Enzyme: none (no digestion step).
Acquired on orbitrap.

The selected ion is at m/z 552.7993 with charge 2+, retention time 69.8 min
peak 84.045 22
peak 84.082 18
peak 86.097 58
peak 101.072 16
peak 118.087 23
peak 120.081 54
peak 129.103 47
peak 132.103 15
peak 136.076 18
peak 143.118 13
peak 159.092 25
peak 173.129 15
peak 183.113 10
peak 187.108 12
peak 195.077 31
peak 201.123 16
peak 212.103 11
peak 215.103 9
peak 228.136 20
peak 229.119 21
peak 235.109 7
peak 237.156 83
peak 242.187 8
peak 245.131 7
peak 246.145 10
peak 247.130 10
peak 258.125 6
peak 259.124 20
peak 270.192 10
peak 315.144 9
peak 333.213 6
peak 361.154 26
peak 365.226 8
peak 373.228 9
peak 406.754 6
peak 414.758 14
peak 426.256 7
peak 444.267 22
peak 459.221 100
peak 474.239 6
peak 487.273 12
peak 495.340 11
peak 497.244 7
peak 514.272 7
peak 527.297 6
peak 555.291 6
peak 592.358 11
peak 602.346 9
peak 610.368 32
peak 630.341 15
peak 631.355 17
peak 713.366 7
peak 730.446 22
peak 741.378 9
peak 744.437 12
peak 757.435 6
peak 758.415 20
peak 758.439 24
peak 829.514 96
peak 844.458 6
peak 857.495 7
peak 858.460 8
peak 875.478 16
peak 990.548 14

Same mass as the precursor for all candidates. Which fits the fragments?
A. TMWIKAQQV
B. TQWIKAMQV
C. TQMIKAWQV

Choice C, TQMIKAWQV.

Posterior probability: 0.99
Fragment matches:
  84.045 immonium Q-NH3
  84.082 immonium K-NH3
  86.097 immonium L/I
  101.072 immonium Q
  118.087 y(1)
  159.092 immonium W
  212.103 b(2)-H2O
  228.136 y(2)-H2O
  229.119 y(2)-NH3
  246.145 y(2)
  361.154 b(3)
  474.239 b(4)
  631.355 y(5)
  744.437 y(6)
  858.460 y(7)-NH3
  875.478 y(7)